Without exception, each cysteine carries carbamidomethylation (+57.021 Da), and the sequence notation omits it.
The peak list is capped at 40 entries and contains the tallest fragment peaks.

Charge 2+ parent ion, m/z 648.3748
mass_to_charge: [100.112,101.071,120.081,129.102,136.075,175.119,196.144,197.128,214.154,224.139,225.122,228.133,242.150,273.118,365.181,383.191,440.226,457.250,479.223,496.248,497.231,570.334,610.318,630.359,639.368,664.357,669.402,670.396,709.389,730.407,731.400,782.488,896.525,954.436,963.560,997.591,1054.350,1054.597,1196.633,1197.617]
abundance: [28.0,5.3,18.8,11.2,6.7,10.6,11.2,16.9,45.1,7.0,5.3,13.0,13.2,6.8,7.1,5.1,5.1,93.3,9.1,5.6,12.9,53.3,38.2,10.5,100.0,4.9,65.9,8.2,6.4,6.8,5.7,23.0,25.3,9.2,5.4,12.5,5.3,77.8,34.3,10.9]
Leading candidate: QLGTNLVIPGGAR, 0.99
Elemental formula: C56H98N18O17
Precursor error: -0.5 ppm
Intensity explained: 74%
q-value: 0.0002
Measured neutral mass: 1294.735 Da
Residues whose order the peaks leave open: Q1-L2, G3-T4, P9-A12
Peak identities: 101.071 = a(1), 175.119 = y(1), 214.154 = a(2), 224.139 = b(2)-18, 225.122 = b(2)-17, 228.133 = int NL, 242.150 = b(2), 273.118 = int GTN, 383.191 = b(4)-17, 440.226 = y(5)-17, 457.250 = y(5), 496.248 = b(5)-18, 497.231 = b(5)-17, 570.334 = y(6), 610.318 = b(6)-17, 639.368 = precursor-18(2+), 669.402 = y(7), 709.389 = b(7)-17, 782.488 = y(8), 896.525 = y(9), 1054.597 = y(11)

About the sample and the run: Proteins were proteolysed with trypsin. How were the spectra acquired? On Q Exactive HF, using HCD.